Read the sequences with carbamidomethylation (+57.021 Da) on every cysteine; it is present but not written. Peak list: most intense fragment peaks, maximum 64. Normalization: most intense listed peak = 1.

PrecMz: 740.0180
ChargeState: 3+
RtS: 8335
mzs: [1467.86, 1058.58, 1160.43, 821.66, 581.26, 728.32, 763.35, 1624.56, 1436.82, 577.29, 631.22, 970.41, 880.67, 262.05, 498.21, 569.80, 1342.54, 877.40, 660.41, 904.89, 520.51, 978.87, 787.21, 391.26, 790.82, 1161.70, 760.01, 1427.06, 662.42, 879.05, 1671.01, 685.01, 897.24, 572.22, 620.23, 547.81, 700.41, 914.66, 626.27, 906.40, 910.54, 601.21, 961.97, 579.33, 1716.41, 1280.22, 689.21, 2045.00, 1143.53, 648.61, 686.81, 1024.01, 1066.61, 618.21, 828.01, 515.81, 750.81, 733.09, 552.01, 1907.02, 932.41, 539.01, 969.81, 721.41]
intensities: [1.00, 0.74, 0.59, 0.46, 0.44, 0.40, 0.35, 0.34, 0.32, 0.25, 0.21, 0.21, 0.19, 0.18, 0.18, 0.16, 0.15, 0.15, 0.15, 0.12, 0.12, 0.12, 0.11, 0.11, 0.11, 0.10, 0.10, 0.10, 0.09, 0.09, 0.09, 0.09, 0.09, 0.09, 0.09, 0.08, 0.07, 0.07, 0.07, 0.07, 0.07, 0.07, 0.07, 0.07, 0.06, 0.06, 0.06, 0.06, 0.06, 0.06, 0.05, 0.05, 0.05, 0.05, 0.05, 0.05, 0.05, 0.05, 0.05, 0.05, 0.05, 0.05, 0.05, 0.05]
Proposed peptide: KLNNWGEDTPWNWWESR
Match probability: 0.99
Molecular formula: C102H136N28O29; Calculated mass: 2217.0028 Da; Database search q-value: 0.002; Protein match: Formylmethanofuran dehydrogenase subunit E domain-containing protein (dnm_057640, A0A975BQA2); Protein positions: 322-338; Species: Desulfonema magnum; Residues the ladder does not order: K1-E7, P10-W11, S16-R17
Peak labels: 262.05 y2; 391.26 y3; 577.29 y4; 763.35 y5; 877.40 y6; 1160.43 y8; 581.26 y8(2+); 631.22 y9(2+); 689.21 y10(2+); 1058.58 b9; 728.32 b12(2+); 821.66 b13(2+); 914.66 b14(2+); 978.87 b15(2+); 1143.53 y8-NH3; 662.42 b11-H2O(2+); 572.22 y8-NH3(2+) or y8-H2O(2+); 970.41 b15-NH3(2+) or b15-H2O(2+)

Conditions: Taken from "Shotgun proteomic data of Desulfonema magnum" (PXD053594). Organism of origin: Desulfonema magnum str. Montpellier. Recorded for this sample: material: cells; medium: phenylacetate; extract: whole-cell lysate, in-solution tryptic digest (shotgun). Enzyme: trypsin. Instrument: Bruker Daltonics amaZon series. The fragment scans are low resolution (about ±0.5 m/z).